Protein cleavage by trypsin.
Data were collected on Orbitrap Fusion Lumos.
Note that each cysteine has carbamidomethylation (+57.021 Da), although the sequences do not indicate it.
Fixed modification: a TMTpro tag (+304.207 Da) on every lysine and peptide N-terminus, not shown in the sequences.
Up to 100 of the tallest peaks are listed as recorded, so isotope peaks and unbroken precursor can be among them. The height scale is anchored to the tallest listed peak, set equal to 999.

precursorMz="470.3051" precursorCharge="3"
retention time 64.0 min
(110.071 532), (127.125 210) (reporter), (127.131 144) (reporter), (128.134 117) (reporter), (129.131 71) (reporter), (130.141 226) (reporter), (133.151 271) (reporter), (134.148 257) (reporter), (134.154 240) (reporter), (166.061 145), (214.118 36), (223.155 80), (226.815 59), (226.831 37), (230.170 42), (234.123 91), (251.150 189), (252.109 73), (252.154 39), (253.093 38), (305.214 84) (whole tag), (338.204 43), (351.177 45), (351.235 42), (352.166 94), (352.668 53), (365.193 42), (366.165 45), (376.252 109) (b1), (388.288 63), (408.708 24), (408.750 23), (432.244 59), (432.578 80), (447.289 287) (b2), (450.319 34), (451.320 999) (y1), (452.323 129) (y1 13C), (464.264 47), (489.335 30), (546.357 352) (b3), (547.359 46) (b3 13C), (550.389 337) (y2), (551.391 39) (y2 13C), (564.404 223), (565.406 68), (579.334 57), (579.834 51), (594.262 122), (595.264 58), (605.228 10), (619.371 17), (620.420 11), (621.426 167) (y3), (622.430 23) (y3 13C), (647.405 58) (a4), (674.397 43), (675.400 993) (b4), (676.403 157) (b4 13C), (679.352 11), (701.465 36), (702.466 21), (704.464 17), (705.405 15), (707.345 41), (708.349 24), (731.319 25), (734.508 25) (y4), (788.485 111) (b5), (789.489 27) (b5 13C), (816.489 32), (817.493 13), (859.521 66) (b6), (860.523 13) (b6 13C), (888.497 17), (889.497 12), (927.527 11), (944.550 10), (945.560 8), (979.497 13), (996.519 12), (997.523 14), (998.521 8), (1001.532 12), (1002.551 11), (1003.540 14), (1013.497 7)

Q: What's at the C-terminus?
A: Residue: lysine (K).

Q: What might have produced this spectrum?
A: AAVELAVK
Probability: 99%
Alternative assignments: n/a

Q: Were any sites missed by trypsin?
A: Missed cleavages: none.

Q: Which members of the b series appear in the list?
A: b1, b2, b3, b4, b5 and b6.

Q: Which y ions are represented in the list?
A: y1, y2, y3 and y4.

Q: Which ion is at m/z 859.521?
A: You are looking at b6 at m/z 859.521, which corresponds to the first 6 residues (AAVELA), charge 1+.